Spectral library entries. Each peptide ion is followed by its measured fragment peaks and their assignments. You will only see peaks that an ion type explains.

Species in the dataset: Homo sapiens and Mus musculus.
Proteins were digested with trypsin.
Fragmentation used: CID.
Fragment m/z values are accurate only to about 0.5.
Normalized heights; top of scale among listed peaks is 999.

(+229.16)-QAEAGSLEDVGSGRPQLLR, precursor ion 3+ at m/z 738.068
358.2 40 b1
541.8 999 y10++
558.1 101 b3
626.1 93 y5
686.2 36 b5
793.8 59 b14++
828.0 97 y16++
928.0 136 y18++
962.9 47 b17++
983.4 135 y9
984.2 34 y9 M+1
1019.7 223 b18++
1130.4 320 b9
1131.6 86 b9 M+1
ID confidence: 0.99

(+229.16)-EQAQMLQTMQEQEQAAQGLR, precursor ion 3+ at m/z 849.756
345.1 244 y3
473.2 229 y4
544.1 227 y5
545.1 44 y5 M+1
615.2 117 y6
616.2 30 y6 M+1
743.4 97 y7
774.5 97 b11++
838.2 116 b12++
872.4 63 y8
903.0 202 b13++
930.3 151 b6
993.5 32 b15-H2O++
1000.5 94 y9
1002.7 999 b15++
1037.8 297 b16++
1058.4 176 b7
1059.5 55 b7 M+1
1092.9 37 b17-H2O++
1101.9 168 b17++
1129.3 48 y10
1130.4 265 b18++
1159.4 62 b8
1160.5 32 b8 M+1
1186.9 583 b19++
1290.3 145 b9
1291.2 93 b9 M+1
ID confidence: 0.99

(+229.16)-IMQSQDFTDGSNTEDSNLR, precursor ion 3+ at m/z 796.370
489.2 401 y4
540.4 522 b7++
590.8 661 b8++
602.3 186 b3
604.2 749 y5 or y11++
720.3 445 b11++
817.4 311 b5
828.4 999 b13++
834.2 361 y7
932.3 381 b6
933.2 285 b6 M+1
1079.4 337 b7
1107.3 769 b18++
1207.4 186 y11
1295.5 180 b9
ID confidence: 0.99

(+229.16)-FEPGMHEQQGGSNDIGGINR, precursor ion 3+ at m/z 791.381
459.3 82 y4
506.1 477 b2
507.1 95 b2 M+1
516.0 490 y5
517.2 88 y5 M+1
529.2 674 b7++
629.2 711 y6
630.1 160 y6 M+1
657.3 939 b9++
660.3 186 b4
685.6 135 b10++
744.1 99 y7
785.5 362 prec-H2O+++
858.3 173 y8
872.5 999 b14++
928.8 276 b15++
933.9 332 y18++
945.3 165 y9
946.1 86 y9 M+1
957.8 104 b16++
1002.5 216 y10
1003.3 70 y10 M+1
1042.5 198 b18++
1057.3 209 b7
1059.4 786 y11
1099.9 126 b19++
1187.3 265 y12
1188.1 110 y12 M+1
1315.3 152 y13
ID confidence: 0.99